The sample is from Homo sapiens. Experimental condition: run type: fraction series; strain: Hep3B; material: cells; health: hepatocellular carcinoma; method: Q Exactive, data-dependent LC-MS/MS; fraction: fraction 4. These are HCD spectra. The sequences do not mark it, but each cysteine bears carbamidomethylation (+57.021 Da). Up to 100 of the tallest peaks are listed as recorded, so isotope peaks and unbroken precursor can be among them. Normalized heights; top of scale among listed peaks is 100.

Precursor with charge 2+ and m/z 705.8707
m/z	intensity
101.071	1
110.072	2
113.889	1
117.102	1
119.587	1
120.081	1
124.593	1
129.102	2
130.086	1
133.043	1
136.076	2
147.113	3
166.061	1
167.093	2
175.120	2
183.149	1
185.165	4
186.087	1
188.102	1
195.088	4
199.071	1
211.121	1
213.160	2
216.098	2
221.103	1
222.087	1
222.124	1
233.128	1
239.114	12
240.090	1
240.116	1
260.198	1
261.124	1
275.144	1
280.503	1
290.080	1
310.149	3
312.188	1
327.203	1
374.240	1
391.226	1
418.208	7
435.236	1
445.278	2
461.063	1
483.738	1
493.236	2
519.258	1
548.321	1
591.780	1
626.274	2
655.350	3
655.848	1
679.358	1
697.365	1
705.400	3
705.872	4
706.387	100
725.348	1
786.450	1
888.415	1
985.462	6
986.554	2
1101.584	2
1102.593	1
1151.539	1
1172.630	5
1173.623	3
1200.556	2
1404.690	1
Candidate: THADSLNNLANIK (0.99)
Molecular formula: C59H99N19O21 | Precursor mass error: +0.4 ppm | Source protein: UDP-N-acetylglucosamine--peptide N-acetylglucosaminyltransferase 110 kDa subunit (OGT, O15294) | Precursor neutral mass: 1409.727 Da | Residues whose order the peaks leave open: S5-L6, N7-L9
Fragment assignments: 110.072 -> immonium H, 129.102 -> y1-H2O+, 130.086 -> y1-NH3+, 147.113 -> y1+, 186.087 -> int(AN), 211.121 -> a2+, 221.103 -> b2-H2O+, 239.114 -> b2+, 240.116 -> b2+ isotope, 260.198 -> y2+, 310.149 -> b3+, 374.240 -> y3+, 445.278 -> y4+, 483.738 -> b9++, 519.258 -> b10++, 655.350 -> y12++, 655.848 -> y12++ isotope, 697.365 -> prec-NH3++, 705.872 -> prec++, 786.450 -> y7+, 986.554 -> y9+, 1101.584 -> y10+, 1102.593 -> y10+ isotope, 1151.539 -> b11+, 1172.630 -> y11+